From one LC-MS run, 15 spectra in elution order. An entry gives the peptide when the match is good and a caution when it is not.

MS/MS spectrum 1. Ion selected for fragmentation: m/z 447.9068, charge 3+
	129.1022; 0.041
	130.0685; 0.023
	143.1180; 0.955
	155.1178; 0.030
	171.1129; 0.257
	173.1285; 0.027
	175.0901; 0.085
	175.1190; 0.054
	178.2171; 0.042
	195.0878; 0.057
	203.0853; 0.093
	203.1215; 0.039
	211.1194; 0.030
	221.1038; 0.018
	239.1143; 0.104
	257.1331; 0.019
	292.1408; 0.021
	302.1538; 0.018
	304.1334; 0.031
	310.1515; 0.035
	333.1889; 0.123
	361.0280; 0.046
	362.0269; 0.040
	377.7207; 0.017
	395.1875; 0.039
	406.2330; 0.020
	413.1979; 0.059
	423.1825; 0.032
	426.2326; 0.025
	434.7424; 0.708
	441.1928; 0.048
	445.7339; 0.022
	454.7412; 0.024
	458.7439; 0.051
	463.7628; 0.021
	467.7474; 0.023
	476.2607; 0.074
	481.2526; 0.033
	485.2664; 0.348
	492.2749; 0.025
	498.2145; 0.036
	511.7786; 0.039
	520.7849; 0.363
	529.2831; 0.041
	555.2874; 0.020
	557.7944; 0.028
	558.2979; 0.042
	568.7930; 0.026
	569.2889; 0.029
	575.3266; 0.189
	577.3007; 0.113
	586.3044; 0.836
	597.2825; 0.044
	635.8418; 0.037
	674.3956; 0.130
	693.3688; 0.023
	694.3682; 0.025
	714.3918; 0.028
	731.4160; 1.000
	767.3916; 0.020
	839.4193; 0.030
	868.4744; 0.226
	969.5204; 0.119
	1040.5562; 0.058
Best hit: AVMATHGVK[GG]GTR
Confidence: confident
Other possibilities: none
Marked peaks: 731.4160 -> y6; 143.1180 -> a2; 586.3044 -> y10++; 434.7424 -> y7++; 520.7849 -> y9++; 485.2664 -> y8++; 171.1129 -> b2; 868.4744 -> y7; 575.3266 -> y4; 674.3956 -> y5; 333.1889 -> y3; 969.5204 -> y8; 577.3007 -> y10-H2O++; 239.1143 -> int. TH; 203.0853 -> int. MA; 175.0901 -> int. MA-CO; 476.2607 -> y8-H2O++; 1040.5562 -> y9; 195.0878 -> int. HG; 175.1190 -> y1; 441.1928 -> int. MATH; 558.2979 -> y4-NH3; 511.7786 -> y9-H2O++; 635.8418 -> y11++; 310.1515 -> int. ATH; 304.1334 -> int. MAT; 211.1194 -> int. TH-CO; 714.3918 -> y6-NH3; 426.2326 -> y7-NH3++; 292.1408 -> int. ATH-H2O; 767.3916 -> b8; 221.1038 -> int. TH-H2O; 302.1538 -> b3

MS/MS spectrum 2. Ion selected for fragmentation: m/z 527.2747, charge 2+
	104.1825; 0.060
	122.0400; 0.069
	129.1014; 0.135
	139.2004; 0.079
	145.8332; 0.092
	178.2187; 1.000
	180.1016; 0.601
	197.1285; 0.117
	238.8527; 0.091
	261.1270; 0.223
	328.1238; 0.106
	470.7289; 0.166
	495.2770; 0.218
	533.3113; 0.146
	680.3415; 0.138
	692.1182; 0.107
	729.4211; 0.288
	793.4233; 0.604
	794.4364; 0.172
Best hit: LM[Oxidation]LM[Oxidation]SGK[GG]K
Confidence: probable
Other possibilities: none
Marked peaks: 793.4233 -> y6; 729.4211 -> y6-CH4SO; 261.1270 -> b2; 495.2770 -> precursor-CH4SO++; 470.7289 -> y7++; 533.3113 -> y4; 680.3415 -> y5; 129.1014 -> y1-H2O; 197.1285 -> b2-CH4SO

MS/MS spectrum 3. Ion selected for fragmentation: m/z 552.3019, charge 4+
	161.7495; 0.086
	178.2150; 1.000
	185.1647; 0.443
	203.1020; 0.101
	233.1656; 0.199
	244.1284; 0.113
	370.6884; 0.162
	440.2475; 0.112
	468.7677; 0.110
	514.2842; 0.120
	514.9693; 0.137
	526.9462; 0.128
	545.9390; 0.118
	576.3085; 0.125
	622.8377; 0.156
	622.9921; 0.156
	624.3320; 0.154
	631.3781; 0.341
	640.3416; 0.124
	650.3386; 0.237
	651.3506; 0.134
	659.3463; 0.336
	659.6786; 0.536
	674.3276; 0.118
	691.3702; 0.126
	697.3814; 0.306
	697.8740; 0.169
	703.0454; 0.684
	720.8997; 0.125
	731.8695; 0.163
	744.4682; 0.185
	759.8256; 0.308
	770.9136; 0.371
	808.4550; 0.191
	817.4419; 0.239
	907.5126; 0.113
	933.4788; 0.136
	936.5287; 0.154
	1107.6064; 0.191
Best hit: VLQC[Carbamidomethyl]HKPVHAEYLEK[GG]LK
Confidence: probable
Other possibilities: VLQC[Carbamidomethyl]HKPVHAEYLEKLK[GG], unlikely
Marked peaks (best match): 703.0454 -> y16+++; 185.1647 -> a2; 631.3781 -> y4; 650.3386 -> b11++; 1107.6064 -> y8; 744.4682 -> y5; 731.8695 -> b12++; 622.8377 -> y9++; 720.8997 -> y11++

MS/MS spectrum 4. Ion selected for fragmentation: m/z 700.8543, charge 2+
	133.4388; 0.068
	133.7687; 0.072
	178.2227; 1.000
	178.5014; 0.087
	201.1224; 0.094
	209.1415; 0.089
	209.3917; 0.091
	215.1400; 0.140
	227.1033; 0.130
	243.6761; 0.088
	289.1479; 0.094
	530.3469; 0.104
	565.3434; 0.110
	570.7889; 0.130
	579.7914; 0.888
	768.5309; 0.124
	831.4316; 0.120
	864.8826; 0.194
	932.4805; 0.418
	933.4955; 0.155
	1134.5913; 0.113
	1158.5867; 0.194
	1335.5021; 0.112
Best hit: ELPETDADLK[GG]R
Confidence: probable
Other possibilities: none
Marked peaks: 579.7914 -> y9++; 932.4805 -> y7; 1158.5867 -> y9; 215.1400 -> a2; 227.1033 -> int. PE; 570.7889 -> y9-H2O++; 831.4316 -> y6; 530.3469 -> y3

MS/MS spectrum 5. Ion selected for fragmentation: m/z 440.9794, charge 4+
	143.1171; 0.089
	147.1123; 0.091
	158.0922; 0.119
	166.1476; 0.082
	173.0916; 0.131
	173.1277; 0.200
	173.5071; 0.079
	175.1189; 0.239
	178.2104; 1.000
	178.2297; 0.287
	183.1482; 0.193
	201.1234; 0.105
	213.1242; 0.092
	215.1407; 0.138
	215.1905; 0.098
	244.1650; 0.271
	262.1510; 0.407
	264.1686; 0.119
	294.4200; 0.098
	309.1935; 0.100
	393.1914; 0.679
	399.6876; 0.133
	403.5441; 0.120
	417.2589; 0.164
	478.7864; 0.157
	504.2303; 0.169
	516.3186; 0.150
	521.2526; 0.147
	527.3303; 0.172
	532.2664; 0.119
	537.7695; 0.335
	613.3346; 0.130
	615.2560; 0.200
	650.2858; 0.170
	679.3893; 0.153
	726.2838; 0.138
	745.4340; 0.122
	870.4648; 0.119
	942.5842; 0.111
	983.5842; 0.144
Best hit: K[GG]ELQKELQEQMSR
Confidence: possible
Other possibilities: KELQK[GG]ELQEQMSR, possible
Marked peaks (best match): 393.1914 -> y3; 262.1510 -> y2; 175.1189 -> y1; 650.2858 -> y5; 504.2303 -> y4-NH3; 521.2526 -> y4; 613.3346 -> b4; 870.4648 -> b6; 158.0922 -> y1-NH3

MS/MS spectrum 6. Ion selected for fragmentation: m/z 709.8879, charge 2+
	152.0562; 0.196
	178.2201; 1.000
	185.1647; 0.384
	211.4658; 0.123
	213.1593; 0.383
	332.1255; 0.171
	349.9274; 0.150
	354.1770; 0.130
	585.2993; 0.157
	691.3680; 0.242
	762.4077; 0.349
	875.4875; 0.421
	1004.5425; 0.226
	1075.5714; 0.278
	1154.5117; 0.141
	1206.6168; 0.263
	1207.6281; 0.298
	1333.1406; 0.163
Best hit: VIMAELATK[GG]NSK
Confidence: probable
Other possibilities: VIMAELATKNSK[GG], unlikely
Marked peaks (best match): 875.4875 -> y7; 185.1647 -> a2; 213.1593 -> b2; 762.4077 -> y6; 1207.6281 -> y10 isotope; 1075.5714 -> y9; 1206.6168 -> y10; 691.3680 -> y5; 1004.5425 -> y8; 332.1255 -> int. MAE

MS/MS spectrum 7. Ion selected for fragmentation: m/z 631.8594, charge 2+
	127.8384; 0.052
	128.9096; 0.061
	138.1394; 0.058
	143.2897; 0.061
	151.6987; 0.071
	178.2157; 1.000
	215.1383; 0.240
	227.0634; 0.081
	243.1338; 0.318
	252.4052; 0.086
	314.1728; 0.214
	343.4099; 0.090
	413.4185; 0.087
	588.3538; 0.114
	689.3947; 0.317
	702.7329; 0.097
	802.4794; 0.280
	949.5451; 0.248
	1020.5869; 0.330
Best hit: LEAFLTQK[GG]AK
Confidence: probable
Other possibilities: LEAFLTQKAK[GG], unlikely
Marked peaks (best match): 1020.5869 -> y8; 243.1338 -> b2; 689.3947 -> y5; 802.4794 -> y6; 949.5451 -> y7; 215.1383 -> a2; 314.1728 -> b3; 588.3538 -> y4

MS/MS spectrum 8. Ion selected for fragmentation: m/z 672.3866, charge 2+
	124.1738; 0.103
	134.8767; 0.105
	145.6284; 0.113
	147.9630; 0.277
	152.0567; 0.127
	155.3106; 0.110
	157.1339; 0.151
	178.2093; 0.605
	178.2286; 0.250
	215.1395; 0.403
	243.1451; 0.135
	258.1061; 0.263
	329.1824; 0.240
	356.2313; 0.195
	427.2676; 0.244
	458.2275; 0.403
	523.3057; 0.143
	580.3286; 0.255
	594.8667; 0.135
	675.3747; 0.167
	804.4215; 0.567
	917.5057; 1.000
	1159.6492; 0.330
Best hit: AIK[GG]IEQASLTR
Confidence: probable
Other possibilities: none
Marked peaks: 917.5057 -> y8; 804.4215 -> y7; 215.1395 -> int. LT; 1159.6492 -> y9; 580.3286 -> y9++; 427.2676 -> b3; 329.1824 -> y6-H2O++; 356.2313 -> int. IK[GG]; 675.3747 -> y6; 157.1339 -> a2

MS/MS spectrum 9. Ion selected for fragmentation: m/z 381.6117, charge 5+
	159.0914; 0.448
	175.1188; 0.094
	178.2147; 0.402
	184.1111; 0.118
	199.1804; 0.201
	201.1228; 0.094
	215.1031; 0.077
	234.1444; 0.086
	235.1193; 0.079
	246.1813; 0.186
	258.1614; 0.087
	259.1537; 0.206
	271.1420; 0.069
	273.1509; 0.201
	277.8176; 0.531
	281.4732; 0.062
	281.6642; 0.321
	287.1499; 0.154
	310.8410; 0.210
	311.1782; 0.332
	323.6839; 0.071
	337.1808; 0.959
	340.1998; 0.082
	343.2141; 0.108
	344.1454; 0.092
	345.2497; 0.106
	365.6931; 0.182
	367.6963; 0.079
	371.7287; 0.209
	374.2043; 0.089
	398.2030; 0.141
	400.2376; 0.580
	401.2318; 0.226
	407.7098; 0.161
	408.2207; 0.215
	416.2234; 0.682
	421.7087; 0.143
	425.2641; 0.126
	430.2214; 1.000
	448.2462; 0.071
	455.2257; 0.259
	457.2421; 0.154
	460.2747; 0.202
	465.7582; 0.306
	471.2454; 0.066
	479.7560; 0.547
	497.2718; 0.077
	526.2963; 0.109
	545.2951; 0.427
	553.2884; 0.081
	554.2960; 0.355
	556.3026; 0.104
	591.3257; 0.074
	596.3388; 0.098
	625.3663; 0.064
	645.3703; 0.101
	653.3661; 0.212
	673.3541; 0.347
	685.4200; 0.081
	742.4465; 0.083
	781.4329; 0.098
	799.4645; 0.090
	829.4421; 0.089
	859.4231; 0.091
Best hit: LFLEMLEAKVGQEQLR
Confidence: probable
Other possibilities: none
Marked peaks: 337.1808 -> y5++; 545.2951 -> y4; 673.3541 -> y5; 273.1509 -> y4++; 365.6931 -> y6++; 175.1188 -> y1; 829.4421 -> y7

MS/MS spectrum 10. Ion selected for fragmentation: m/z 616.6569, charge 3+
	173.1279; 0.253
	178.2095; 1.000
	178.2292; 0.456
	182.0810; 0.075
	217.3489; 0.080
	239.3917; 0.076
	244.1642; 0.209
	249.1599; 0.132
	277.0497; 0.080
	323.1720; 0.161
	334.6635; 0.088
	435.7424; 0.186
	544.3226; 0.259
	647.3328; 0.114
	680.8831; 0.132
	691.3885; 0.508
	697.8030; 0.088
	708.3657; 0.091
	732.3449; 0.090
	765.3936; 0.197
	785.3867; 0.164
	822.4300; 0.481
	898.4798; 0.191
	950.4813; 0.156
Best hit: REK[GG]EAGLQMFGQLAR
Confidence: probable
Other possibilities: none
Marked peaks: 691.3885 -> y6; 822.4300 -> y7; 544.3226 -> y5; 898.4798 -> b7; 785.3867 -> b6; 950.4813 -> y8

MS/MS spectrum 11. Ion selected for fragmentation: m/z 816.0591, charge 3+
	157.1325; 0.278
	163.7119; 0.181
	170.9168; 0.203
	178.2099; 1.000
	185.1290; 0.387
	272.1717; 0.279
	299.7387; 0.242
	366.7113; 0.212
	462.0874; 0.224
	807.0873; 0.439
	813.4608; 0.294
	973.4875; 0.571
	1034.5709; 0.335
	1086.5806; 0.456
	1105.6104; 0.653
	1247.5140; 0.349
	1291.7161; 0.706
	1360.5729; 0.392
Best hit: NC[Carbamidomethyl]NHFSSALSEILC[Carbamidomethyl]GK[GG]EIPR
Confidence: probable
Other possibilities: none
Marked peaks: 973.4875 -> y7; 1086.5806 -> y8; 1247.5140 -> b11; 813.4608 -> y6; 272.1717 -> y2

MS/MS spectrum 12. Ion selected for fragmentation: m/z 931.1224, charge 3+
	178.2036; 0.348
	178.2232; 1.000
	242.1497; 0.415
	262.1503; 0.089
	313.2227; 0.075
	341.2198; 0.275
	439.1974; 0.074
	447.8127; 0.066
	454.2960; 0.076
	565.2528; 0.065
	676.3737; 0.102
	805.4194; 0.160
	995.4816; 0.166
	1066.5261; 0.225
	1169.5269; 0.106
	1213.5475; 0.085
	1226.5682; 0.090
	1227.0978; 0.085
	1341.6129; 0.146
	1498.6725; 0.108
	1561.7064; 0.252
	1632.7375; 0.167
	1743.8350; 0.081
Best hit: GALVLGYEGWLAGYQM[Oxidation]NFETAK[GG]SR
Confidence: probable
Other possibilities: none
Marked peaks: 242.1497 -> b3; 341.2198 -> b4; 1561.7064 -> y12; 1066.5261 -> y8; 1632.7375 -> y13; 805.4194 -> y6; 1341.6129 -> y10; 1169.5269 -> y19++; 676.3737 -> y5; 262.1503 -> y2; 1213.5475 -> y9; 454.2960 -> b5; 313.2227 -> a4

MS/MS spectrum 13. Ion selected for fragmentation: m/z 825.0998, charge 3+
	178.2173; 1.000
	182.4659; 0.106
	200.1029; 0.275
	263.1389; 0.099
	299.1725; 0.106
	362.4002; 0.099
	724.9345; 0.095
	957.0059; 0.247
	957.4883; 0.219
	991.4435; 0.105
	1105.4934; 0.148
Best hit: AQVYVPLK[GG]ELLNETEEEINK
Confidence: probable
Other possibilities: none
Marked peaks: 200.1029 -> b2; 957.0059 -> y15++; 1105.4934 -> y9; 299.1725 -> b3; 991.4435 -> y8

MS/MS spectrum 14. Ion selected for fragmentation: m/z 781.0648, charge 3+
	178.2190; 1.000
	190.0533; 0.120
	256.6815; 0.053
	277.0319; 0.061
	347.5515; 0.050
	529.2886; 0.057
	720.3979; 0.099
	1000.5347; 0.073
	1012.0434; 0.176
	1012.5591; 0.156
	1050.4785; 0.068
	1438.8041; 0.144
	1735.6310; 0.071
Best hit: [Acetyl]-M[Oxidation]EPPNLYPVK[GG]LYVYDLSK
Confidence: possible
Other possibilities: none
Marked peaks: 1012.0434 -> y16++; 1438.8041 -> y11; 190.0533 -> b1; 1000.5347 -> y8

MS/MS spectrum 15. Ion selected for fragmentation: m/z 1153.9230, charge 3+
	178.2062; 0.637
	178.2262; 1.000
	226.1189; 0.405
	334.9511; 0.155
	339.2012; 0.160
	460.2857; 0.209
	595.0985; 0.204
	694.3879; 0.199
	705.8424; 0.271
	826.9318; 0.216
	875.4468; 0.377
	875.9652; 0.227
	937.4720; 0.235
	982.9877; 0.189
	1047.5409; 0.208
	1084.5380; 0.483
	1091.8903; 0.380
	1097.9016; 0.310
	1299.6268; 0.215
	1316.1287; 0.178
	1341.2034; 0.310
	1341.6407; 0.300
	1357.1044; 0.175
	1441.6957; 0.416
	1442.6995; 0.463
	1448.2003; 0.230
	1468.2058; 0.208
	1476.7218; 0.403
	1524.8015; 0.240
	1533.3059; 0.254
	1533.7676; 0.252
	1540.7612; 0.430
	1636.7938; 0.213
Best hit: GLPQLGTLGAGNHYAEIQVVDEIFNEYAAK[GG]K
Confidence: possible
Other possibilities: GLPQLGTLGAGNHYAEIQVVDEIFNEYAAKK[GG], unlikely
Marked peaks (best match): 1084.5380 -> y8; 1442.6995 -> y11 isotope; 1540.7612 -> y12; 1441.6957 -> y11; 875.4468 -> y14-H2O++; 937.4720 -> y7; 460.2857 -> y3; 694.3879 -> y5; 339.2012 -> int. LPQ

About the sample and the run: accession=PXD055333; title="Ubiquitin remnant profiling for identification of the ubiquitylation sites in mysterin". organism=Homo sapiens. Conditions of this sample: strain: HEK293T; material: cells; genotype: mysterin wild type overexpression; extract: K-ε-GG ubiquitin remnant peptide enrichment. Cleaved with trypsin. MS instrument: Orbitrap Fusion Lumos | fragmentation: HCD.